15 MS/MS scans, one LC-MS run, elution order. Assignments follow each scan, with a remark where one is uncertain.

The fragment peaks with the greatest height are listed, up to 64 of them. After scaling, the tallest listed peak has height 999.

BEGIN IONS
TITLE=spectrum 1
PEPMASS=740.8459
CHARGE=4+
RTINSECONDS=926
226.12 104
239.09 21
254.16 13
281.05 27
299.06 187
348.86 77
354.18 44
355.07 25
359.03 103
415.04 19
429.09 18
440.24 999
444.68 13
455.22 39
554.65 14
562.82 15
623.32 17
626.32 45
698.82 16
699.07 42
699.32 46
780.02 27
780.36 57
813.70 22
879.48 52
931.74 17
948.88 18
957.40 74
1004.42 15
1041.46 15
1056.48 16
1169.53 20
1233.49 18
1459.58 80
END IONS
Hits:
1) PAPQQTPEGGDGETKAESGEDPRPEPQR 60%
2) another sequence or form 40%
Precursor neutral mass: 2959.354 Da
Peak annotations:
| m/z | ion |
|---|---|
| 226.12 | internal PQ |
| 254.16 | internal PR |
| 354.18 | internal PQQ |
| 440.24 | y7(2+) |
| 455.22 | internal PQQT |
| 623.32 | b6 |
| 626.32 | y5 |
| 698.82 | y12(2+) |
| 780.02 | y22(3+) |
| 813.70 | y23(3+) |
| 879.48 | y7 |
| 1041.46 | b21(2+) |
| 1056.48 | y20(2+) |
| 1169.53 | y22(2+) |

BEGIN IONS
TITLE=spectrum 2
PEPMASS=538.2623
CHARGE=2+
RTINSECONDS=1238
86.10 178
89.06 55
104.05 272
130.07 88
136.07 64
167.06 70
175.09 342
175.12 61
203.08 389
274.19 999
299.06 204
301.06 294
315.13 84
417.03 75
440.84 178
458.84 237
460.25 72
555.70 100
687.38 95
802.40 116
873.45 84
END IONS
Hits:
1) MAADQVAN(deam)VR 99%
Chemical formula: C43H74N14O16S
Mass error: -2.6 ppm
Cleavages seen: 6 of 9
Precursor neutral mass: 1074.510 Da
Peak annotations:
| m/z | ion |
|---|---|
| 104.05 | M immonium |
| 175.09 | a2 |
| 175.12 | y1 |
| 203.08 | b2 |
| 274.19 | y2 |
| 315.13 | internal ADQ |
| 460.25 | y4 |
| 687.38 | y6 |
| 802.40 | y7 |
| 873.45 | y8 |

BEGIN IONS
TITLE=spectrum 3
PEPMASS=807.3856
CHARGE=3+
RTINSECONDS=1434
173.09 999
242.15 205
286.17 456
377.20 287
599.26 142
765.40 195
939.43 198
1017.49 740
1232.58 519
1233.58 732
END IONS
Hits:
1) TALQENTSTEISQN(deam)HTSTVTEK 85%
2) another sequence or form 15%
Chemical formula: C98H162N28O43
Mass error: -0.0 ppm
Cleavages seen: 6 of 21
Precursor neutral mass: 2419.135 Da
Peak annotations:
| m/z | ion |
|---|---|
| 173.09 | b2 |
| 242.15 | internal LQ |
| 286.17 | b3 |
| 377.20 | y3 |
| 765.40 | y7 |
| 1017.49 | y9 |
| 1232.58 | y11 |
| 1233.58 | y11 M+1 |

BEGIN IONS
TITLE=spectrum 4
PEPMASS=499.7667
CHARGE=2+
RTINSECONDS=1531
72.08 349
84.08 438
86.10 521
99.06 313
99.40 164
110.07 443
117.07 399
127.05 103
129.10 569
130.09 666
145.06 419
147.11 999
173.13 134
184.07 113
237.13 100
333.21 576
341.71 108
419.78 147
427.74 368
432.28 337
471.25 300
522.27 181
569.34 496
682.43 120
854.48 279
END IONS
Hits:
1) GSGDLHVSVK 99%
Chemical formula: C42H71N13O15
Mass error: -0.4 ppm
Cleavages seen: 7 of 9
Precursor neutral mass: 997.519 Da
Peak annotations:
| m/z | ion |
|---|---|
| 72.08 | V immonium |
| 84.08 | K-NH3 immonium |
| 86.10 | L/I immonium |
| 110.07 | H immonium |
| 117.07 | a2 |
| 127.05 | b2-H2O |
| 129.10 | y1-H2O |
| 130.09 | y1-NH3 |
| 145.06 | b2 |
| 147.11 | y1 |
| 184.07 | b3-H2O |
| 237.13 | internal HV |
| 333.21 | y3 |
| 341.71 | y6(2+) |
| 427.74 | y8(2+) |
| 432.28 | y4 |
| 471.25 | y9(2+) |
| 569.34 | y5 |
| 682.43 | y6 |
| 854.48 | y8 |

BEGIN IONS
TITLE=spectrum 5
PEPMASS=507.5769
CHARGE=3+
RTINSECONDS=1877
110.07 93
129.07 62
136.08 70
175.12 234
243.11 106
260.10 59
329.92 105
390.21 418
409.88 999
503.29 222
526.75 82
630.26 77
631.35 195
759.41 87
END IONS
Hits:
1) NQMQGAMQQLSQR selected as M+1 99%
Chemical formula: C59H102N22O21S2
Cleavages seen: 7 of 12
Precursor neutral mass: 1519.709 Da (M+1 peak)
Peak annotations:
| m/z | ion |
|---|---|
| 129.07 | internal GA |
| 175.12 | y1 |
| 243.11 | b2 |
| 260.10 | internal QM |
| 390.21 | y3 |
| 503.29 | y4 |
| 630.26 | b6 |
| 631.35 | y5 |
| 759.41 | y6 |

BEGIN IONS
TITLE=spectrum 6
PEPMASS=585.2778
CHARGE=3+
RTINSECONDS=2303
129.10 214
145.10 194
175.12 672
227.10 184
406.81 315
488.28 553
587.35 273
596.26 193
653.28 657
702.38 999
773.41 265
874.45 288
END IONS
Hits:
1) QHMGAAGPETADVEALR selected as M+1 75%
2) Q(deam)HMGAAGPETADVEALR 10%
Precursor neutral mass: 1752.812 Da (M+1 peak)
Peak annotations, taking the likeliest candidate:
| m/z | ion |
|---|---|
| 175.12 | y1 |
| 227.10 | internal PE |
| 488.28 | y4 |
| 587.35 | y5 |
| 596.26 | b6 |
| 653.28 | b7 |
| 702.38 | y6 |
| 773.41 | y7 |
| 874.45 | y8 |

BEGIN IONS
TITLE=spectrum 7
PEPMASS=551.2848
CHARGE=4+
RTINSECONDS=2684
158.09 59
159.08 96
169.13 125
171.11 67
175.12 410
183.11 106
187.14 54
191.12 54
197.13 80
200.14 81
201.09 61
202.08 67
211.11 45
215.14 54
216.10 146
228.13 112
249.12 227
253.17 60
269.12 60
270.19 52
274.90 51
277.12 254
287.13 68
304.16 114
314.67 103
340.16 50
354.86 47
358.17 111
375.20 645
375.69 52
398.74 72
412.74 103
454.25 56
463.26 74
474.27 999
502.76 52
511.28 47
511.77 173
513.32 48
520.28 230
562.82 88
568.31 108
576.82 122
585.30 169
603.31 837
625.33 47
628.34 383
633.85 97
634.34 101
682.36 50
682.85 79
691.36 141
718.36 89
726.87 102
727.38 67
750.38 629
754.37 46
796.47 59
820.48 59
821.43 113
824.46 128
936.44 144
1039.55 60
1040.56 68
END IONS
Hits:
1) LRKDDPVTNLNN(deam)AFEVAER 95%
Chemical formula: C94H152N28O33
Mass error: +1.1 ppm
Cleavages seen: 15 of 18
Precursor neutral mass: 2201.110 Da
Peak annotations:
| m/z | ion |
|---|---|
| 158.09 | y1-NH3 |
| 169.13 | internal PV-CO |
| 171.11 | internal VA |
| 175.12 | y1 |
| 197.13 | internal PV |
| 200.14 | internal NL-CO |
| 201.09 | internal AE |
| 216.10 | internal TN |
| 228.13 | internal NL |
| 249.12 | internal FE-CO |
| 253.17 | b2-NH3 |
| 270.19 | b2 |
| 277.12 | internal FE |
| 287.13 | y2-NH3 |
| 304.16 | y2 |
| 314.67 | b5(2+) |
| 358.17 | y3-NH3 |
| 375.20 | y3 |
| 375.69 | y6(2+) |
| 412.74 | b7(2+) |
| 454.25 | b8-H2O(2+) |
| 463.26 | b8(2+) |
| 474.27 | y4 |
| 511.28 | b9-H2O(2+) |
| 511.77 | b9-NH3(2+) |
| 513.32 | b4 |
| 520.28 | b9(2+) |
| 568.31 | b10-NH3(2+) |
| 576.82 | b10(2+) |
| 585.30 | y5-H2O |
| 603.31 | y5 |
| 625.33 | b11-NH3(2+) |
| 628.34 | b5 |
| 633.85 | b11(2+) |
| 634.34 | b11(2+) M+1 |
| 682.85 | b12-NH3(2+) |
| 691.36 | b12(2+) |
| 718.36 | b13-NH3(2+) |
| 726.87 | b13(2+) |
| 750.38 | y6 |
| 796.47 | a7 |
| 824.46 | b7 |
| 936.44 | y8 |
| 1039.55 | b9 |
| 1040.56 | b9 M+1 |

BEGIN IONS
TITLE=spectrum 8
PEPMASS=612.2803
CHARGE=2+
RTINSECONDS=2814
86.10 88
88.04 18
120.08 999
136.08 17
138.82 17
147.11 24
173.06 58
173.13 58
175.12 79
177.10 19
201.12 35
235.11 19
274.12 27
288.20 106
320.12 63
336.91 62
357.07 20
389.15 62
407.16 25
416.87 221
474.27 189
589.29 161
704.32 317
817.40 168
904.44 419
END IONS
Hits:
1) N(deam)GFSLDDGELR 50%
2) N(deam)GFSLDDGEIR 50%
Precursor neutral mass: 1222.546 Da
Peak annotations, taking the likeliest candidate:
| m/z | ion |
|---|---|
| 86.10 | L/I immonium |
| 88.04 | a1 |
| 120.08 | F immonium |
| 173.06 | b2 |
| 173.13 | internal SL-CO |
| 175.12 | y1 |
| 201.12 | internal SL |
| 235.11 | internal FS |
| 288.20 | y2 |
| 320.12 | b3 |
| 389.15 | b4-H2O |
| 407.16 | b4 |
| 474.27 | y4 |
| 589.29 | y5 |
| 704.32 | y6 |
| 817.40 | y7 |
| 904.44 | y8 |

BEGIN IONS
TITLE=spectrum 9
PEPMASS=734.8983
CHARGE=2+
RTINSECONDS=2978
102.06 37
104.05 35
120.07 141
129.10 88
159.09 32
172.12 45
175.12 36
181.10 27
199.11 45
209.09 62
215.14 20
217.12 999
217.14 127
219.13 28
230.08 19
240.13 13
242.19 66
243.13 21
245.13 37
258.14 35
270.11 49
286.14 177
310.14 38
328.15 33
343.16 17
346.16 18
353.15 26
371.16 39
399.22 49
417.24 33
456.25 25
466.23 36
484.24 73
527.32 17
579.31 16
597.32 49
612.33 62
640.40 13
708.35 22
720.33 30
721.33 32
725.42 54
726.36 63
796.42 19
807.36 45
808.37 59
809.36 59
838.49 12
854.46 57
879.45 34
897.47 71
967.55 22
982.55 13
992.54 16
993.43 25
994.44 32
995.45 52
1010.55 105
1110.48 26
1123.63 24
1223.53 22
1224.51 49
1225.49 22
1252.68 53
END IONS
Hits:
1) DGILKPGDTIIEPT 99%
Chemical formula: C65H109N15O23
Mass error: -0.0 ppm
Cleavages seen: 9 of 13
Precursor neutral mass: 1467.782 Da
Peak annotations:
| m/z | ion |
|---|---|
| 102.06 | y1-H2O |
| 120.07 | y1 |
| 199.11 | y2-H2O |
| 215.14 | internal TI |
| 217.12 | y2 |
| 242.19 | internal LK |
| 243.13 | internal IE |
| 258.14 | a3 |
| 270.11 | internal PGD |
| 286.14 | b3 |
| 328.15 | y3-H2O |
| 346.16 | y3 |
| 371.16 | internal PGDT |
| 399.22 | b4 |
| 484.24 | internal PGDTI |
| 527.32 | b5 |
| 597.32 | internal PGDTII |
| 796.42 | b8 |
| 879.45 | b9-H2O |
| 897.47 | b9 |
| 982.55 | a10 |
| 992.54 | b10-H2O |
| 1010.55 | b10 |
| 1123.63 | b11 |
| 1252.68 | b12 |

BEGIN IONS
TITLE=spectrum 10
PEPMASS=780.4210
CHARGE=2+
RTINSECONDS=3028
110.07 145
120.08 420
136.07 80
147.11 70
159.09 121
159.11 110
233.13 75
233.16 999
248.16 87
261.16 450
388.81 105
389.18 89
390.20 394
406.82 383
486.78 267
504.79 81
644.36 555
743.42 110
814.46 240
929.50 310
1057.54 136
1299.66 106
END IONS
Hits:
1) FIELQN(deam)AVGPEITK 99%
Chemical formula: C71H114N16O23
Mass error: +2.0 ppm
Cleavages seen: 9 of 13
Precursor neutral mass: 1558.827 Da
Peak annotations:
| m/z | ion |
|---|---|
| 120.08 | F immonium |
| 147.11 | y1 |
| 233.16 | a2 |
| 248.16 | y2 |
| 261.16 | b2 |
| 390.20 | b3 |
| 644.36 | y6 |
| 743.42 | y7 |
| 814.46 | y8 |
| 929.50 | y9 |
| 1057.54 | y10 |
| 1299.66 | y12 |

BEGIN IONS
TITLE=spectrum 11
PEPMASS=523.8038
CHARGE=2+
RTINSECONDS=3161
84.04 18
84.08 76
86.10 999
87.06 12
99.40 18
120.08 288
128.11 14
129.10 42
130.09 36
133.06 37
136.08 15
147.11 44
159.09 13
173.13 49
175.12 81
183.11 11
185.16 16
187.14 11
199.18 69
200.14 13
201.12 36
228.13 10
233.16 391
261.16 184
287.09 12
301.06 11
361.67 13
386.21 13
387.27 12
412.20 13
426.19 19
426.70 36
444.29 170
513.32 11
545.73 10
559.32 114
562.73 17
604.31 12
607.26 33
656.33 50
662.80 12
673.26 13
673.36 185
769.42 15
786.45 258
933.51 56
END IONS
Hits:
1) IFLNN(deam)GLVR 99%
Chemical formula: C48H79N13O13
Mass error: +1.0 ppm
Cleavages seen: 7 of 8
Precursor neutral mass: 1045.593 Da
Peak annotations:
| m/z | ion |
|---|---|
| 86.10 | L/I immonium |
| 87.06 | N immonium |
| 120.08 | F immonium |
| 175.12 | y1 |
| 200.14 | internal LN-CO |
| 228.13 | internal LN |
| 233.16 | a2 |
| 261.16 | b2 |
| 387.27 | y3 |
| 444.29 | y4 |
| 559.32 | y5 |
| 656.33 | y6-NH3 |
| 673.36 | y6 |
| 769.42 | y7-NH3 |
| 786.45 | y7 |
| 933.51 | y8 |

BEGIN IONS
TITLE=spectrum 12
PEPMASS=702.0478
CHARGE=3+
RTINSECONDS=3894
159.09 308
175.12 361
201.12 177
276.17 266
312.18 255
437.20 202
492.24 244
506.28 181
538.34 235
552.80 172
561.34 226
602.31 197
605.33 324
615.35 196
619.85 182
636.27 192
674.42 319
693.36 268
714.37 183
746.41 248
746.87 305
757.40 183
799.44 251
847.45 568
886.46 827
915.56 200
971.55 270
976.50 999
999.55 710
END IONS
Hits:
1) SREDIITALKEEILSETR selected as M+1 99%
Chemical formula: C89H155N25O33
Cleavages seen: 9 of 17
Precursor neutral mass: 2103.122 Da (M+1 peak)
Peak annotations:
| m/z | ion |
|---|---|
| 175.12 | y1 |
| 201.12 | internal LS |
| 276.17 | y2 |
| 492.24 | y4 |
| 552.80 | y9(2+) |
| 693.36 | b12(2+) |
| 714.37 | b6 |
| 847.45 | y7 |
| 886.46 | b8 |
| 976.50 | y8 |

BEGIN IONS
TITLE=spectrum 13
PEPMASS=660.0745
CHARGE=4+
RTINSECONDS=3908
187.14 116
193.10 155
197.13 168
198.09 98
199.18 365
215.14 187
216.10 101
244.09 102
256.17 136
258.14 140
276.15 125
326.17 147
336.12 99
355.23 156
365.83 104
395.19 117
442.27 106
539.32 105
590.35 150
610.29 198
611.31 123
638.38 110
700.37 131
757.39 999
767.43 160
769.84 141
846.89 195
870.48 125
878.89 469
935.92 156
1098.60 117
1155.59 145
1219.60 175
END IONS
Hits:
1) IIQSPVEIGYDAMHAEFVNM(ox)VEK selected as M+1 80%
2) IIQSPVEIGYDAM(ox)HAEFVNMVEK selected as M+1 5%
3) another sequence or form 15%
Precursor neutral mass: 2636.269 Da (M+1 peak)
Peak annotations, taking the likeliest candidate:
| m/z | ion |
|---|---|
| 199.18 | a2 |
| 258.14 | y2-H2O |
| 276.15 | y2 |
| 326.17 | internal PVE |
| 336.12 | internal GYD |
| 355.23 | b3 |
| 442.27 | b4 |
| 539.32 | b5 |
| 610.29 | y10(2+) |
| 638.38 | b6 |
| 767.43 | b7 |
| 846.89 | y15-CH4SO(2+) |
| 878.89 | y15(2+) |
| 1219.60 | y10 |

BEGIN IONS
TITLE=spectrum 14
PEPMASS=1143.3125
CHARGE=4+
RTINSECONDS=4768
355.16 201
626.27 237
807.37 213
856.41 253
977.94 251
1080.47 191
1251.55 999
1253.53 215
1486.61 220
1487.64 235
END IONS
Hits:
1) ESSATEEPLHEFEPEQLIAPGTPIQFDIVLPAM(ox)EFQDQNR selected as M+1 55%
2) another sequence or form 45%
Precursor neutral mass: 4569.221 Da (M+1 peak)
Peak annotations:
| m/z | ion |
|---|---|
| 355.16 | internal PEQ |
| 626.27 | y10(2+) |
| 807.37 | y6 |
| 1251.55 | y10 |
| 1486.61 | b13 |

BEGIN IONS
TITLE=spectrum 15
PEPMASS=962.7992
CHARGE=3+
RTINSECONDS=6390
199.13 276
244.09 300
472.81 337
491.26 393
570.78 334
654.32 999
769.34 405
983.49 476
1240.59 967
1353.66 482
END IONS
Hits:
1) MWGAANVLTTMENIIQETIDYTSQR selected as M+1 90%
Chemical formula: C124H197N33O42S2
Cleavages seen: 6 of 24
Precursor neutral mass: 2885.376 Da (M+1 peak)
Peak annotations:
| m/z | ion |
|---|---|
| 244.09 | internal EN |
| 491.26 | y4 |
| 654.32 | y5 |
| 769.34 | y6 |
| 983.49 | y8 |
| 1240.59 | y10 |
| 1353.66 | y11 |

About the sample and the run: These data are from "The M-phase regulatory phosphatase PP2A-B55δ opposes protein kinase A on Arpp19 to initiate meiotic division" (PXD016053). The sample material stems from Xenopus laevis. The study asks which phosphatase dephosphorylates Arpp19 at serine 109 to release Xenopus oocytes from prophase arrest in response to progesterone, and identifies PP2A-B55δ. Proteomic analysis by LC-MS/MS was used in support of this work. The peptides come from proteins digested with trypsin. MS/MS acquired on Q Exactive Plus.